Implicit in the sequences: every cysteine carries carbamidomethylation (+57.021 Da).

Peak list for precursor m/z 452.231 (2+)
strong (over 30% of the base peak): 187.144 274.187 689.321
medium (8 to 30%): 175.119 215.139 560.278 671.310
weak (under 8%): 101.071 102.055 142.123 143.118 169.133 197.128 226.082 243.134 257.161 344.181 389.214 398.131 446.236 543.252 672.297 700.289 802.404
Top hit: TLENGDVR (99%)
PTMs: none; Calculated monoisotopic mass: 902.4458 Da; Bonds covered: 7 of 7; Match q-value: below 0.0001; Measured neutral mass: 902.447 Da
Explained peaks:
102.055 imm(E)
175.119 y1
187.144 a2
197.128 b2-H2O
215.139 b2
243.134 int LE
257.161 y2-NH3
274.187 y2
344.181 b3
389.214 y3
446.236 y4
543.252 y5-NH3
560.278 y5
671.310 y6-H2O
672.297 y6-NH3
689.321 y6
802.404 y7

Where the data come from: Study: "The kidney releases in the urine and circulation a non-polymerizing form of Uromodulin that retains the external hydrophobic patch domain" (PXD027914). Conditions of this sample: organism: Homo sapiens; method: Orbitrap Fusion Lumos, trypsin digest, EThcD. Cleavage enzyme: trypsin. The fragmentation method was HCD.